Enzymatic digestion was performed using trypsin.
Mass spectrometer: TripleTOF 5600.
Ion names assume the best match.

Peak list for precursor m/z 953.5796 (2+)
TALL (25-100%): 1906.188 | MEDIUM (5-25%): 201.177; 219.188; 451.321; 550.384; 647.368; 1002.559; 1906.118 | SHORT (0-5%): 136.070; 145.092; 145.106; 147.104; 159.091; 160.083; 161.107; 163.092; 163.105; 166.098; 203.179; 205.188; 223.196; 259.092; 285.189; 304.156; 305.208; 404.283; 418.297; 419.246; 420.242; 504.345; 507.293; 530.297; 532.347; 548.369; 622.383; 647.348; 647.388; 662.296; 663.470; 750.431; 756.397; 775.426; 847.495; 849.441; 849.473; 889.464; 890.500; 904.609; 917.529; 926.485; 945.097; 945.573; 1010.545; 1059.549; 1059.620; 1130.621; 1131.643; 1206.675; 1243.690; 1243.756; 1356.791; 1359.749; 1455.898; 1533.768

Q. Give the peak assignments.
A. 451.321 y1, 504.345 a2, 532.347 b2, 550.384 y2, 647.368 b3, 663.470 y3, 775.426 b4, 889.464 b5, 904.609 y6, 1002.559 b6, 1130.621 b8, 1243.690 b9, 1356.791 b10

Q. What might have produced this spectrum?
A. (itraq8)-NLDQNIGALLVK(itraq8) (almost certain)

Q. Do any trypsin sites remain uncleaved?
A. It has none.

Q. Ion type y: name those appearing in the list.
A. y1, y2, y3 and y6.

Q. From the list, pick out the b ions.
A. b2, b3, b4, b5, b6, b8, b9 and b10.

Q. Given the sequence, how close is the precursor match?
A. The calculated value is m/z 953.5827, and the resulting error is -3.3 ppm.